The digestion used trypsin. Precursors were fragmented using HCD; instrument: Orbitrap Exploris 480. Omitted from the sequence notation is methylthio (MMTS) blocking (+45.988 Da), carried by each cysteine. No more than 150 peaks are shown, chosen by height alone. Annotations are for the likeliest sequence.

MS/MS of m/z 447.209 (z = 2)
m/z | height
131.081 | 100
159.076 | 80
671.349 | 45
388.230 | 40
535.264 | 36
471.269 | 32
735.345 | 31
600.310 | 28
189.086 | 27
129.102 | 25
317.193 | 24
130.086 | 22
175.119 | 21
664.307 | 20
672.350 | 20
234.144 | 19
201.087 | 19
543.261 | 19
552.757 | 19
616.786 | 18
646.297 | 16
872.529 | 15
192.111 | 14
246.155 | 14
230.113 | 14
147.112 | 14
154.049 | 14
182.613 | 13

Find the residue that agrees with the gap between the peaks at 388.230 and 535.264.
A difference of 147.034 is observed; it matches methionine (M) with oxidation, residue mass 147.035.

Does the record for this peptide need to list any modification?
Yes. The peptide carries the following: oxidation on M5.

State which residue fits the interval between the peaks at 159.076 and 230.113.
The distance between the peaks is 71.037, which fits the residue mass of alanine (A), 71.037.

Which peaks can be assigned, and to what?
175.119 y1 +R, 246.155 y2 +A, 317.193 y3 +A, 388.230 y4 +A, 535.264 y5 +M(+15.99), 664.307 y6 +E, 735.345 y7 +A, 159.076 b2 +SA, 230.113 b3 +A, 471.269 y5-CH4SO, 600.310 y6-CH4SO, 646.297 y6-H2O, 671.349 y7-CH4SO, 131.081 a2, 201.087 int AE, 672.350 y7-CH4SO isotope

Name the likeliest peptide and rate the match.
1) SAAEM(+15.99)AAAR (confidence 0.99)

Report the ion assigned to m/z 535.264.
Ion: y5. m/z: 535.264. Corresponds to the last 5 residues (MAAAR), charge 1+.

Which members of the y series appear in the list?
y1, y2, y3, y4, y5, y6 and y7.

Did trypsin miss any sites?
None present.

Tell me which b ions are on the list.
b2 and b3.